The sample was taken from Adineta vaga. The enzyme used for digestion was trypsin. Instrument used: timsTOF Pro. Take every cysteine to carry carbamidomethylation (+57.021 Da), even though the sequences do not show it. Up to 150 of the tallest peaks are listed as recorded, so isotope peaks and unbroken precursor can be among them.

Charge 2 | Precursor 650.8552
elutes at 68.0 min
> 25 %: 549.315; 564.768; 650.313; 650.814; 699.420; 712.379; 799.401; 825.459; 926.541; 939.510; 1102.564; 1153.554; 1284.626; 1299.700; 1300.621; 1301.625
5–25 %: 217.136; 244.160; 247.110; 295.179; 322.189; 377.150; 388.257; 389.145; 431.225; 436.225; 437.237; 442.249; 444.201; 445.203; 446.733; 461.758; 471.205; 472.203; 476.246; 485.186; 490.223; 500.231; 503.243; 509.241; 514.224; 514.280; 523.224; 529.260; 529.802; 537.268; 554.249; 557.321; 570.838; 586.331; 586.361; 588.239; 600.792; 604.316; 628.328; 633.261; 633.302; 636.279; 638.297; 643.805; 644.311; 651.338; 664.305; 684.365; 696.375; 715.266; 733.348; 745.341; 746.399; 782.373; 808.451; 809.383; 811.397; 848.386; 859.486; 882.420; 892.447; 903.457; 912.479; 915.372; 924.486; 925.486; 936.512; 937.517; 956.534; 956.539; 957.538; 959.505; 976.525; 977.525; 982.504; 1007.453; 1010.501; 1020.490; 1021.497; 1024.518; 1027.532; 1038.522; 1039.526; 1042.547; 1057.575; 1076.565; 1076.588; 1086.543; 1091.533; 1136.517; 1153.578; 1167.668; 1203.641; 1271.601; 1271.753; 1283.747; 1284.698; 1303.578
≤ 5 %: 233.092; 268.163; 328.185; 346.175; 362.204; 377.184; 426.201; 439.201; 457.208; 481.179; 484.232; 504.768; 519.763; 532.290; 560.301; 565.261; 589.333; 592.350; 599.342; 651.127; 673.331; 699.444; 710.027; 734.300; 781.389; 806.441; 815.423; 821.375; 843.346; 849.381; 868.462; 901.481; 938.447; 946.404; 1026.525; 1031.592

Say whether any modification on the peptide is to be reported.
None.

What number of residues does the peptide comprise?
It contains 10 residues.

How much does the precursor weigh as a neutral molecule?
Using (m/z − 1.00728) × 2, the mass is 1299.696 Da.

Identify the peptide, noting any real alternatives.
1) VVYNLYIFNR, near certain

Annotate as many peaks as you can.
362.20 = b3, 436.23 = y3, 476.25 = b4, 532.29 = y4-NH3, 549.32 = y4, 589.33 = b5, 712.38 = y5, 825.46 = y6, 939.51 = y7, 1102.56 = y8

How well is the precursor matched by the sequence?
That is an error of -1.3 ppm, since the calculated m/z is 650.8561.

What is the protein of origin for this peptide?
Protein MEMO1 (XAT740_LOCUS39150, A0A815SHZ4, Adineta ricciae), residues 2 to 11 (not unique: other genes encoding it, 5).

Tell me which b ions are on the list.
b3, b4 and b5.

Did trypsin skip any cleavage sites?
Count: 0.